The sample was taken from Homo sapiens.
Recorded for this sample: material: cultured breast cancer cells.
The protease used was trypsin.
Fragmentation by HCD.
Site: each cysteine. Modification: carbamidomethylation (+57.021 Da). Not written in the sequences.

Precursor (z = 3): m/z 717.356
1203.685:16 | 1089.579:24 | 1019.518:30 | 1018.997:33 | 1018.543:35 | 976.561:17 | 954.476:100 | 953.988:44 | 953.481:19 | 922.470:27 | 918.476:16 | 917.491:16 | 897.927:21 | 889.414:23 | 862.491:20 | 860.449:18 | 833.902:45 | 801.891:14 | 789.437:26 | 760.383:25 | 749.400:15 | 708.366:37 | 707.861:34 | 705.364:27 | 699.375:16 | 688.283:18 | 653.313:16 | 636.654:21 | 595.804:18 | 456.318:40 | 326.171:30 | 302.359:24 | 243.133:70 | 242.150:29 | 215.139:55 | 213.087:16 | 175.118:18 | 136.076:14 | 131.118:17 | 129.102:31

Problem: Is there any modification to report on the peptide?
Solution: Affirmative: oxidation on M5.

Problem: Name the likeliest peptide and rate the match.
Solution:
#1 IELQM(ox)TLDSKDSDIEQLR	very likely

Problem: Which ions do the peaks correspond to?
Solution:
y1: 175.118
a2: 215.139
b2: 243.133
y10++: 595.804
y16+++: 636.654
y11++: 653.313
y13++: 760.383
y14++: 833.902
y7: 860.449
y15-NH3++: 889.414
y15++: 897.927
y16-CH4SO++: 922.470
y16++: 954.476
y17++: 1018.997